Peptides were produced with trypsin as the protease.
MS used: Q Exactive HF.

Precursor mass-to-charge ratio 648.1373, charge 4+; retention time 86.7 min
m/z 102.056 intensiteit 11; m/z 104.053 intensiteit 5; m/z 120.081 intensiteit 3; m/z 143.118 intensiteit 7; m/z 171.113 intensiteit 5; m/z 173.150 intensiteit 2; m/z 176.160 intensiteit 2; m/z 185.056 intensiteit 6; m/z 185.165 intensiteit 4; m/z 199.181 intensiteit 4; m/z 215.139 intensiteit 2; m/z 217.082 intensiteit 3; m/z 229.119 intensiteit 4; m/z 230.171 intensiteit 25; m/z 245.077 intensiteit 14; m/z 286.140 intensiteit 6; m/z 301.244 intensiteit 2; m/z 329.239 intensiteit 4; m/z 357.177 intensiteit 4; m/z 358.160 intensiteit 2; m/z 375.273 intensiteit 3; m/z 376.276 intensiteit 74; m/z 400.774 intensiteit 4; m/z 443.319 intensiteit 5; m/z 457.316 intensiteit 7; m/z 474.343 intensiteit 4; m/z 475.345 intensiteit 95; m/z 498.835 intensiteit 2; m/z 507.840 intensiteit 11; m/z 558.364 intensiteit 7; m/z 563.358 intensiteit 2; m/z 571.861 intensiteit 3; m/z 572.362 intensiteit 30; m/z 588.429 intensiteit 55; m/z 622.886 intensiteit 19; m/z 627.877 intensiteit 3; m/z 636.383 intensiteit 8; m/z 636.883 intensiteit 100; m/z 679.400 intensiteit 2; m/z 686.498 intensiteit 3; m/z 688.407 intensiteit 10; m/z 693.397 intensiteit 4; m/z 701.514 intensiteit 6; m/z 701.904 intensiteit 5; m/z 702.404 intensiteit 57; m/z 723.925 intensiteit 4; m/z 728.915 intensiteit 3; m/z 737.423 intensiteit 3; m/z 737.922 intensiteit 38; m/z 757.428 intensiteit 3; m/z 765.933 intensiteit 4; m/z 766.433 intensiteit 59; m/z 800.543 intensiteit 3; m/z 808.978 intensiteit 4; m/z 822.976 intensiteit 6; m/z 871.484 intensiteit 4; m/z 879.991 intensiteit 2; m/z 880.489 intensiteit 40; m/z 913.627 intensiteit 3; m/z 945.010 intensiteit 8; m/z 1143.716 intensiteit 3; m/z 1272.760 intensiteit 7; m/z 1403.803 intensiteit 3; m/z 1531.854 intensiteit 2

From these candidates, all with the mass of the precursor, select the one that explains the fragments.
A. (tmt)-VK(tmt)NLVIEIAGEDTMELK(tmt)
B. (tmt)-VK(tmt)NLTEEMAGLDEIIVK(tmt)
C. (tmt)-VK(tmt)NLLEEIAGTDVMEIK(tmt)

Answer: B

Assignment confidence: 99%
What each peak is: b7²⁺ = 636.883, y2 = 475.345, y1 = 376.276, b10²⁺ = 766.433, b8²⁺ = 702.404, y3 = 588.429, b12²⁺ = 880.489, b9²⁺ = 737.922, b6²⁺ = 572.362, intact tag = 230.171, DE internal = 245.077, imm. E = 102.056, b5²⁺ = 507.840, b13²⁺ = 945.010, GL-CO internal = 143.118, b4²⁺ = 457.316, b7 = 1272.760, y4 = 701.514, b11²⁺ = 822.976, GLD internal = 286.140, GL internal = 171.113, imm. M = 104.053, b3²⁺ = 400.774, LD internal = 229.119, AGLD internal = 357.177, b8-H2O²⁺ = 693.397, b12-H2O²⁺ = 871.484, b1 = 329.239, b10-H2O²⁺ = 757.428, DE-CO internal = 217.082, b6 = 1143.716, b3 = 800.543, b9-H2O²⁺ = 728.915, b4 = 913.627, b8 = 1403.803, b7-H2O²⁺ = 627.877, b2 = 686.498, LDE internal = 358.160, a1 = 301.244, b10 = 1531.854, LT internal = 215.139, b6-H2O²⁺ = 563.358, b5-H2O²⁺ = 498.835